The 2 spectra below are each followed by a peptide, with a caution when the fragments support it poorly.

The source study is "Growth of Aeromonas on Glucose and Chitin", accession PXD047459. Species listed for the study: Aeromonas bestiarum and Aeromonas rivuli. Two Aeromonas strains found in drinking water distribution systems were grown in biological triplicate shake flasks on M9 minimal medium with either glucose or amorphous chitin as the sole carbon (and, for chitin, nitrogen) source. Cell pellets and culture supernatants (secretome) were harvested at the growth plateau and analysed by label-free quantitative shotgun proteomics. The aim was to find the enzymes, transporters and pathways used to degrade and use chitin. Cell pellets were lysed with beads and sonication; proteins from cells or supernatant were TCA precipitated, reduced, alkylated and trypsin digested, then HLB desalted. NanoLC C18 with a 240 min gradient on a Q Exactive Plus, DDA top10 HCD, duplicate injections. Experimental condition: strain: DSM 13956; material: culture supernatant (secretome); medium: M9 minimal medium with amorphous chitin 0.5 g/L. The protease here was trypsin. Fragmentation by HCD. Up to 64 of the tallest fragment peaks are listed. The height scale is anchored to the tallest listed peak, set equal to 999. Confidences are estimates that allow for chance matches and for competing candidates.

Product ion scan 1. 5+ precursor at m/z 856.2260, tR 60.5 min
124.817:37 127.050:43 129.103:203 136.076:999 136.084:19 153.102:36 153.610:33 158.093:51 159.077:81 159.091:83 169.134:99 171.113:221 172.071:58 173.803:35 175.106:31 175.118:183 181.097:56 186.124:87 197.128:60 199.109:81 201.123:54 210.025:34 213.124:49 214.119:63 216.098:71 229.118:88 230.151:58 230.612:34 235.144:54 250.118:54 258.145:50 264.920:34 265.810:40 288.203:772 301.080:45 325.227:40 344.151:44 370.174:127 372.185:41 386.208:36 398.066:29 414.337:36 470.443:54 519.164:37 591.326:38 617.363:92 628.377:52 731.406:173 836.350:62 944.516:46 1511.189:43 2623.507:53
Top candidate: TGVNKKPVLDAN(+0.98)GNPTGNYVEDPTYTKNEDVNVNTLDLR isolated at M+1, probability 0.35; else TGVNKKPVLDANGNPTGN(+0.98)YVEDPTYTKNEDVNVNTLDLR isolated at M+1, probability 0.05; else TGVNKKPVLDANGNPTGNYVEDPTYTKN(+0.98)EDVNVNTLDLR isolated at M+1, probability 0.05; else TGVNKKPVLDANGN(+0.98)PTGNYVEDPTYTKNEDVNVNTLDLR isolated at M+1, probability 0.05
Assignments under the best match:
mz,ion
136.076,immonium Y
158.093,y1-NH3
159.077,b2
169.134,int(PV-CO)
171.113,int(PT-CO)
172.071,int(GN)
175.118,y1
181.097,int(PT-H2O)
186.124,int(VN-CO)
197.128,int(PV)
199.109,int(PT)
201.123,int(LD-CO)
214.119,int(VN)
216.098,int(NT)
229.118,int(LD)
230.151,a3
258.145,b3
288.203,y2
370.174,int(GNPT)
372.185,b4
386.208,y3-NH3
617.363,y5
628.377,b6
731.406,y6
944.516,y8
1511.189,y27-NH3++

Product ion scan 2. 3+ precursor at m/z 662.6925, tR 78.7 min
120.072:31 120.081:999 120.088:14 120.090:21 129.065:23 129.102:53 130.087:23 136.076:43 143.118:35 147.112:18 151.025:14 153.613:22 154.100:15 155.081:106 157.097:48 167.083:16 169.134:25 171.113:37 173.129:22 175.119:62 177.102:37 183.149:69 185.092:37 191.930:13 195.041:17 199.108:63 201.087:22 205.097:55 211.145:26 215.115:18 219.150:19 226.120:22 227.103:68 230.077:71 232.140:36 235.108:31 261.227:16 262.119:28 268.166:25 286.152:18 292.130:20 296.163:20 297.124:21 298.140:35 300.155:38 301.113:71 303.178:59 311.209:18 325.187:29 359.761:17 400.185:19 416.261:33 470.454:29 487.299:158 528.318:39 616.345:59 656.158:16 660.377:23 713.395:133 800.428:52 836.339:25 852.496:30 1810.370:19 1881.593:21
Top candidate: IGAVHSIVFGGFSPEALAGR isolated at M+1, probability 0.90
Assignments:
mz,ion
120.081,immonium F
129.065,int(GA)
143.118,a2
157.097,int(SP-CO)
167.083,int(SP-H2O)
171.113,b2
175.119,y1
177.102,int(FG-CO)
185.092,int(SP)
199.108,int(PE-CO)
201.087,int(EA)
205.097,int(FG)
215.115,y2-NH3
227.103,int(PE)
232.140,y2
235.108,int(FS)
262.119,int(FGG)
286.152,y3-NH3
292.130,int(GFS)
298.140,int(PEA)
303.178,y3
416.261,y4
487.299,y5
616.345,y6
660.377,b7-H2O
713.395,y7
800.428,y8